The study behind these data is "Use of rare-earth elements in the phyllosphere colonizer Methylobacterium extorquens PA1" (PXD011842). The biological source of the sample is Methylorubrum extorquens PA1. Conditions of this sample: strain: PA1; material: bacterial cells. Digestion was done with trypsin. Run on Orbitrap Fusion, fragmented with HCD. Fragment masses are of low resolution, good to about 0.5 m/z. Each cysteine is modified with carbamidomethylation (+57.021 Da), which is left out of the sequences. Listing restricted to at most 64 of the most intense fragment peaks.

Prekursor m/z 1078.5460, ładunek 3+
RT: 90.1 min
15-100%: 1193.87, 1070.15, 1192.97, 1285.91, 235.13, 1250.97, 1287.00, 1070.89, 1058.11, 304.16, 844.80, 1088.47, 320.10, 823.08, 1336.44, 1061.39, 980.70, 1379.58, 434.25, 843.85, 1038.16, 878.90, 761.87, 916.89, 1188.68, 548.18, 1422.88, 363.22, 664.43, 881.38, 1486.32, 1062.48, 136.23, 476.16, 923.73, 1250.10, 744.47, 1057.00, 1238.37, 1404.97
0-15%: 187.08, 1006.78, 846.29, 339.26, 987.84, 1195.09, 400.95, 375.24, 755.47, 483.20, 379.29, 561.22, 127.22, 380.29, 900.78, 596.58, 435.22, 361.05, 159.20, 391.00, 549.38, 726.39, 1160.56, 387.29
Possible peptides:
* VYGASSVADPLTLCLPAGSSVGRDTPLDWTK, 90%
PTMs: only the fixed ones
Formula: C142H225N37O47S
Calculated mass: 3232.6074 Da
Precursor error: +2.7 ppm
Share of listed intensity explained: 31%
Backbone bonds with an ion: 12 of 30
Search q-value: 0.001
Precursor neutral mass: 3232.616 Da
Stretches of unproven order: V1-Y2, A4-V7, P10-L13, A17-V21, G22-T25, P26-D28, W29-K31
Peaks accounted for:
  434.25 y3
  1188.68 y10
  843.85 y16^2+
  900.78 y17^2+
  980.70 y18^2+
  1192.97 y22^2+
  1250.10 y23^2+
  1285.91 y24^2+
  1486.32 y29^2+
  320.10 b3
  664.43 b7
  823.08 b16^2+
  1238.37 b25^2+
  235.13 a2
  363.22 a4
  136.23 immonium Y
  159.20 immonium W